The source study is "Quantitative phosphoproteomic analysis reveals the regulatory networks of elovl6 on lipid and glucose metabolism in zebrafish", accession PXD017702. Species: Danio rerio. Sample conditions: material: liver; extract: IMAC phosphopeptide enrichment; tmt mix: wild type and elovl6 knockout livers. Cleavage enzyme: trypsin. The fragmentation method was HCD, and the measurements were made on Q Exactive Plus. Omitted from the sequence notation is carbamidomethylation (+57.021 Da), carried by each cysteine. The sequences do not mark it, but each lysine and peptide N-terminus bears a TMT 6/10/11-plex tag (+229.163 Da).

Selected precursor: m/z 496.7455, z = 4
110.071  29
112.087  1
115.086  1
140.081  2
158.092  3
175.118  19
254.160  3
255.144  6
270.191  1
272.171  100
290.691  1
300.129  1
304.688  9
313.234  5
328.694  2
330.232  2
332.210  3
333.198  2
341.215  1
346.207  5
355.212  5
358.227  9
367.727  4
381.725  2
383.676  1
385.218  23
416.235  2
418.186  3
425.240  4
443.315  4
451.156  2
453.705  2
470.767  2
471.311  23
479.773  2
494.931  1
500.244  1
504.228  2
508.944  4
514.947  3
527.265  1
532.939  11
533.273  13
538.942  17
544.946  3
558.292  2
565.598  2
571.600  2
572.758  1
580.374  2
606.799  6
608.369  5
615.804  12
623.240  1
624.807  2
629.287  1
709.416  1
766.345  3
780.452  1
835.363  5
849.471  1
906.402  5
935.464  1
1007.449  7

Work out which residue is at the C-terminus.
Arginine, R.

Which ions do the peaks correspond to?
- y1, 175.118
- y2, 272.171
- y5 2+, 328.694
- b2, 358.227
- b3, 471.311
- b4, 608.369
- b4 2+, 304.688
- b5, 709.416
- b5 2+, 355.212
- b6, 780.452
- b13 3+, 571.600
- y1-NH3, 158.092
- y2-H2O, 254.160
- y2-NH3, 255.144
- b5-H2O 2+, 346.207
- b6-H2O 2+, 381.725
- b7-H3PO4, 849.471
- b7-H3PO4 2+, 425.240
- b9-H3PO4 2+, 558.292
- b10-H3PO4 2+, 615.804
- a2, 330.232
- a3, 443.315
- a4, 580.374
- LR internal, 270.191
- DLR internal, 385.218
- DLRD internal, 500.244
- imm. H, 110.071
- imm. R-NH3, 112.087

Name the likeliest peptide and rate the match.
GALHTAS[Phospho]HEDLRDPR [firm]

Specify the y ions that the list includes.
y1, y2 and y5.